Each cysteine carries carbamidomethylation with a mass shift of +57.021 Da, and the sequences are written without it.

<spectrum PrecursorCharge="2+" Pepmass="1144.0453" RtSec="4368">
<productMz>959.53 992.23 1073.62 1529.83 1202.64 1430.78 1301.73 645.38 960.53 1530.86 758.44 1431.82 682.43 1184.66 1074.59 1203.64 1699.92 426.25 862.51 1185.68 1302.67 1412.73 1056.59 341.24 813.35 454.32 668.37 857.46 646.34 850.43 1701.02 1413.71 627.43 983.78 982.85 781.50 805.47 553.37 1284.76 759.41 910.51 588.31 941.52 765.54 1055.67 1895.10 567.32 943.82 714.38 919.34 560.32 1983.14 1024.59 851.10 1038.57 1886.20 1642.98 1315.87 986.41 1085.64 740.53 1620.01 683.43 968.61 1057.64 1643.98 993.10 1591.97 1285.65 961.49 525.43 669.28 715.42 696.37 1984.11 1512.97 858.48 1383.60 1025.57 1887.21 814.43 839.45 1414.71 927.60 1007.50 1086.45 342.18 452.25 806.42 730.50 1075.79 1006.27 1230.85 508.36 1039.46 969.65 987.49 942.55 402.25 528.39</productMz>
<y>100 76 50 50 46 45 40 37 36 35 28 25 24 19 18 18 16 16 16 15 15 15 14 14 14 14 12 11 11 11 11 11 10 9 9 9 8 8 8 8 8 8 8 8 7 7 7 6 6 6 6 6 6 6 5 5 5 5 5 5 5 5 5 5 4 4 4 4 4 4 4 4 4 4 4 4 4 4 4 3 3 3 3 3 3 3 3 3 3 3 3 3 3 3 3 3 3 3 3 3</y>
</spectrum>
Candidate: (+27.99)-LYPWGIVEVENPGHCDFVK
Probability: 80%
Neutral mass: 2286.076 Da
Identified fragments: 402.25 [b3]; 508.36 [y4]; 560.32 [a4]; 588.31 [b4]; 627.43 [b5-H2O]; 645.38 [b5]; 646.34 [b5 13C]; 668.37 [y5]; 669.28 [y5 13C]; 730.50 [a6]; 740.53 [b6-H2O]; 758.44 [b6]; 759.41 [b6 13C]; 765.54 [y13 2+]; 805.47 [y6]; 806.42 [y6 13C]; 850.43 [y15 2+]; 857.46 [b7]; 858.48 [b7 13C]; 862.51 [y7]; 941.52 [y8-H2O]; 959.53 [y8]; 960.53 [y8 13C]; 968.61 [b8-H2O]; 969.65 [b8-H2O 13C]; 992.23 [y17 2+]; 1055.67 [y9-H2O]; 1056.59 [y9-NH3]; 1073.62 [y9]; 1074.59 [y9 13C]; 1085.64 [b9]; 1086.45 [b9 13C]; 1184.66 [y10-H2O]; 1185.68 [y10-H2O 13C]; 1202.64 [y10]; 1203.64 [y10 13C]; 1284.76 [y11-NH3]; 1285.65 [y11-NH3 13C]; 1301.73 [y11]; 1302.67 [y11 13C]; 1412.73 [y12-H2O]; 1430.78 [y12]; 1431.82 [y12 13C]; 1529.83 [y13]; 1530.86 [y13 13C]; 1591.97 [a14]; 1620.01 [b14]; 1642.98 [y14]; 1643.98 [y14 13C]; 1699.92 [y15]; 1701.02 [y15 13C]; 1895.10 [b16]; 1983.14 [y17]; 1984.11 [y17 13C]

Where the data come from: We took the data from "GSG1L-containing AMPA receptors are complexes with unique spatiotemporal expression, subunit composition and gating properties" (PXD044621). This one is from Rattus norvegicus. Experimental condition: material: brain membranes; extract: affinity purified protein complexes, in-gel tryptic digest. Protease for the digest: trypsin. Measurements were performed with LTQ Orbitrap Elite as the instrument. Fragments were measured at unit resolution, so match them within 0.5 m/z.